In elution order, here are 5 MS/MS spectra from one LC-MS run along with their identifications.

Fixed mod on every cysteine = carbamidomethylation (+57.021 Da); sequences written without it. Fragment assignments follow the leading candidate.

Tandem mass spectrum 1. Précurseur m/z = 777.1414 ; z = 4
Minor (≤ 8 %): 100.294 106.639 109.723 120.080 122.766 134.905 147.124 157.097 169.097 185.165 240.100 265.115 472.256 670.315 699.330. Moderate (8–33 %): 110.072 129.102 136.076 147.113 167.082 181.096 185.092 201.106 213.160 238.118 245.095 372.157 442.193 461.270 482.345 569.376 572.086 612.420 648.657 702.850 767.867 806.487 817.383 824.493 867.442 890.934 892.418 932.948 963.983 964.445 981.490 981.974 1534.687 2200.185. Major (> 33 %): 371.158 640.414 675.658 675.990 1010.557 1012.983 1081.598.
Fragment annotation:
mz,ion
147.11,y1
461.27,y4
867.44,y7
767.87,y13^2
890.93,y15^2
964.45,y16^2
1012.98,y17^2
675.66,y17^3
699.33,y18^3
482.35,b4
569.38,b5
640.41,b6
824.49,b8
1010.56,b10
1081.60,b11
129.10,y1-H2O
120.08,b2-NH3^2
806.49,b8-H2O
612.42,a6
157.10,GV internal
167.08,PS-H2O internal
169.10,AP internal
185.09,PS internal
185.17,VI-CO internal
213.16,VI internal
245.10,PM(ox) internal
371.16,PSAD internal
442.19,PSADA internal
110.07,immonium H
136.08,immonium Y
675.99,y17^3 M+1
What it could be:
* RVIISAPSADAPM(ox)FVMGVNHEKYDNSLK (strong, 90%)
Calculated mass: 3104.5423 Da | Backbone bonds with an ion: 12 of 27 | Measured neutral mass: 3104.536 Da

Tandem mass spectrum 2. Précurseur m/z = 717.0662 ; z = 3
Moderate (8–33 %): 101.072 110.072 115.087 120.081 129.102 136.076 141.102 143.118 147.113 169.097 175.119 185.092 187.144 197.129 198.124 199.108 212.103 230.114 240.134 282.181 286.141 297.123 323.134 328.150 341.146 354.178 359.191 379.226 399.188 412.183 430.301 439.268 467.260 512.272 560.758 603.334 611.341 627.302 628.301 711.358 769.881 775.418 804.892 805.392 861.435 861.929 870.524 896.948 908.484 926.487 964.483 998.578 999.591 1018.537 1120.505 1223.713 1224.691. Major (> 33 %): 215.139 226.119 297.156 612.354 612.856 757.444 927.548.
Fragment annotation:
mz,ion
147.11,y1
430.30,y4
757.44,y7
379.23,y7^2
870.52,y8
927.55,y9
998.58,y10
1223.71,y12
612.35,y12^2
359.19,b4
926.49,b10
129.10,y1-H2O
240.13,b3-H2O
627.30,b7-H2O
628.30,b7-NH3
908.48,b10-H2O
282.18,PAL internal
297.16,PQA internal
328.15,PTE internal
354.18,PQAG internal
399.19,PTEA internal
467.26,PQAGI internal
512.27,PTEAL internal
611.34,PTEALV internal
101.07,immonium Q
612.86,y12^2 M+1
What it could be:
* GSITQGTPALPQAGIPTEALVK (strong, 90%)
Calculated mass: 2148.1790 Da | Backbone bonds with an ion: 8 of 21 | Measured neutral mass: 2148.177 Da

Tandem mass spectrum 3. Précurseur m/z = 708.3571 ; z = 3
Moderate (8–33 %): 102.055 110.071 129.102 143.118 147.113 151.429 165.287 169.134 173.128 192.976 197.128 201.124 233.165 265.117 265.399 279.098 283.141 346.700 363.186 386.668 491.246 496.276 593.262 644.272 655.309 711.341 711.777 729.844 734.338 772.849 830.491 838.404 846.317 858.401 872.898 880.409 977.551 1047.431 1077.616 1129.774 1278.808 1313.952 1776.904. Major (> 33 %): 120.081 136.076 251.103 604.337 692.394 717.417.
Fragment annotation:
mz,ion
147.11,y1
363.19,y3
491.25,y4
604.34,y5
717.42,y6
830.49,y7
977.55,y8
1047.43,b11
129.10,y1-H2O
283.14,b4-H2O
102.06,immonium E
120.08,immonium F
What it could be:
* AATGNTSEGEEVFLLIQSEK (strong, 90%)
Calculated mass: 2122.0430 Da | Backbone bonds with an ion: 8 of 19 | Measured neutral mass: 2122.049 Da

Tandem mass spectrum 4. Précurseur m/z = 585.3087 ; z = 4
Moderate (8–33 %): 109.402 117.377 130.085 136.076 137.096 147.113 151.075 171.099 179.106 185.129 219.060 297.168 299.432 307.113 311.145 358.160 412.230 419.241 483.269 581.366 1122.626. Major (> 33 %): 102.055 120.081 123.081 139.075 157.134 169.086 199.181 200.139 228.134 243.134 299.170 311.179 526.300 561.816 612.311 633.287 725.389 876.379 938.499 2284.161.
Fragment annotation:
mz,ion
147.11,y1
412.23,y3
483.27,y4
612.31,y5
725.39,y6
938.50,y8
526.30,y9^2
1122.63,y10
561.82,y10^2
633.29,b5
876.38,b7
130.09,y1-NH3
299.17,NIA internal
358.16,DLE internal
102.06,immonium E
What it could be:
* M(ox)KDLEENLNIAINVIEAHQK (very strong, 99%)
Calculated mass: 2337.1998 Da | Backbone bonds with an ion: 10 of 19 | Measured neutral mass: 2337.206 Da

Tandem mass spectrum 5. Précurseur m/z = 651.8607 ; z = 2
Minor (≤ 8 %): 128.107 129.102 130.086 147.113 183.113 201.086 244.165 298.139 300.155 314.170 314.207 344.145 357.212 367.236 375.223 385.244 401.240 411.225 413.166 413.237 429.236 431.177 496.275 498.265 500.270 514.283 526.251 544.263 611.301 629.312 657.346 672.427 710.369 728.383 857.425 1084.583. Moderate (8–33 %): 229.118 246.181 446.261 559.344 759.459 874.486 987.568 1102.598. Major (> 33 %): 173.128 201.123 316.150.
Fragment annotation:
mz,ion
147.11,y1
246.18,y2
375.22,y3
446.26,y4
559.34,y5
672.43,y6
759.46,y7
874.49,y8
987.57,y9
1102.60,y10
201.12,b2
316.15,b3
429.24,b4
544.26,b5
129.10,y1-H2O
130.09,y1-NH3
357.21,y3-H2O
1084.58,y10-H2O
183.11,b2-H2O
298.14,b3-H2O
411.23,b4-H2O
526.25,b5-H2O
173.13,a2
401.24,a4
201.09,AE internal
229.12,LD internal
300.16,AEV internal
314.17,IAE internal
314.21,SII internal
344.15,DLD internal
385.24,SIIA internal
413.24,IAEV internal
431.18,DLDS internal
What it could be:
* SLDLDSIIAEVK (very strong, 99%)
Calculated mass: 1301.7078 Da | Backbone bonds with an ion: 10 of 11 | Measured neutral mass: 1301.707 Da

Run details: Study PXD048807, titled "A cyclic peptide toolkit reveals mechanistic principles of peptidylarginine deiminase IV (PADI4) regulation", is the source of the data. The analysed material came from Mus musculus. The study develops cyclic peptide modulators of the citrullinating enzyme PADI4. A biotinylated inert PADI4 binder (bio-PADI4_7) or its scrambled control was used to pull down PADI4 and its interacting proteins from mouse embryonic stem cells stably expressing human PADI4. The cells were grown in serum medium or in KSR/2i medium, which activates PADI4, in triplicate. Conditions of this sample: strain: E14 mouse embryonic stem cells; material: cell lysate; genotype: stable expression of human PADI4; extract: cyclic peptide pull-down. Proteolytic enzyme: trypsin. The fragmentation method was HCD, and the measurements were made on Q Exactive.